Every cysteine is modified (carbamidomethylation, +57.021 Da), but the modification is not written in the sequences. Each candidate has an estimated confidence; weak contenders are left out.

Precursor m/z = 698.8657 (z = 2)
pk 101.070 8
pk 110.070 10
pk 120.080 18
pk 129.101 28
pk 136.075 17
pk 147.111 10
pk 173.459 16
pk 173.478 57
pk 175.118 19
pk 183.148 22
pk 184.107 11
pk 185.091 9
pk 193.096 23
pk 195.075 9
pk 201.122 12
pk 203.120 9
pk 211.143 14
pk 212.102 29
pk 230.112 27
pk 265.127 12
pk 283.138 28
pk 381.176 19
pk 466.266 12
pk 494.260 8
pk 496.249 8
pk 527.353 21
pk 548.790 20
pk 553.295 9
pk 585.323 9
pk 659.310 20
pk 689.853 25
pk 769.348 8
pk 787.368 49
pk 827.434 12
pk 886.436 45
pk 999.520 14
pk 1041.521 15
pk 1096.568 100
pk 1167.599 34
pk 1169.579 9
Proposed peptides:
#1 QTAPLVQYYSAR (confidence 0.99)
Formula: C63H97N17O19
Monoisotopic mass: 1395.7147 Da
Share of listed intensity explained: 61%
Cleavages seen: 8 of 11
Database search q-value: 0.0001
Measured neutral mass: 1395.717 Da
Residues the ladder does not order: Q1-T2, Y9-A11
Marked peaks: 1096.57 = y9; 787.37 = y6; 886.44 = y7; 1167.60 = y10; 212.10 = b2-H2O; 283.14 = b3-H2O; 230.11 = b2; 689.85 = p-H2O 2+; 183.15 = int(PL-CO); 659.31 = y5; 548.79 = y9 2+; 175.12 = y1; 381.18 = b4-NH3; 136.08 = imm(Y); 999.52 = y8; 211.14 = int(PL); 496.25 = y4; 101.07 = a1; 494.26 = b5-NH3

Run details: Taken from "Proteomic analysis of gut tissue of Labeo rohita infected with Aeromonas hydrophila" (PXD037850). Sample species: Labeo rohita. Conditions of this sample: material: intestine tissue; treatment: vehicle (PBS injection); time: 48 hours post infection. The protein sample was treated with trypsin for digestion. These are HCD spectra acquired on Orbitrap Fusion.